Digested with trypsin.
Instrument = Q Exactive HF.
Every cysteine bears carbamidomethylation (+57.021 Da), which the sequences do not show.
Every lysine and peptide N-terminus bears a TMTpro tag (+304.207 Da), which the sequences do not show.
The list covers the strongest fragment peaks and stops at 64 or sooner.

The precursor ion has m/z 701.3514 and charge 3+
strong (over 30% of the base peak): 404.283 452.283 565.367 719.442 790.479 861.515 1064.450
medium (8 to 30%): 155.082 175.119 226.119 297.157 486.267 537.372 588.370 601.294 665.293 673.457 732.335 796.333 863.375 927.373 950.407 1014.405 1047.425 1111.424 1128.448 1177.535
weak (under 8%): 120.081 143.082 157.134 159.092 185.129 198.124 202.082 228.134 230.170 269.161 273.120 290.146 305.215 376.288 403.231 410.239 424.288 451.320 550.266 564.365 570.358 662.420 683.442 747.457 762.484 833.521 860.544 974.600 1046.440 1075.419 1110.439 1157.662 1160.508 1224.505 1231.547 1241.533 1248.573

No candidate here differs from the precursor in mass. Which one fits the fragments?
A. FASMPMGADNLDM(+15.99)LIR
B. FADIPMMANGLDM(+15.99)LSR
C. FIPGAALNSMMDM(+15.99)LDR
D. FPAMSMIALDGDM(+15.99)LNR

Option C, FIPGAALNSMMDM(+15.99)LDR. Series b and y, matched ions: 2 for A, 2 for B, 17 for C and 2 for D.

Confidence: very high, 99%
Assignments:
120.081: imm. F
143.082: AA internal
155.082: PG internal
157.134: AL-28 internal
175.119: y1
185.129: AL internal
202.082: NS internal
226.119: PGA internal
228.134: LN internal
273.120: y2-17
290.146: y2
297.157: PGAA internal
305.215: cleaved tag
403.231: y3
410.239: PGAAL internal
424.288: a1
452.283: b1
486.267: y4-64
537.372: a2
550.266: y4
565.367: b2
601.294: y5-64
662.420: b3
665.293: y5
719.442: b4
732.335: y6-64
762.484: a5
790.479: b5
796.333: y6
833.521: a6
861.515: b6
863.375: y7-64
927.373: y7
950.407: y8-64
974.600: b7
1014.405: y8
1064.450: y9-64
1110.439: y9-18
1111.424: y9-17
1128.448: y9
1157.662: b9-18
1177.535: y10-64
1224.505: y10-17
1241.533: y10
1248.573: y11-64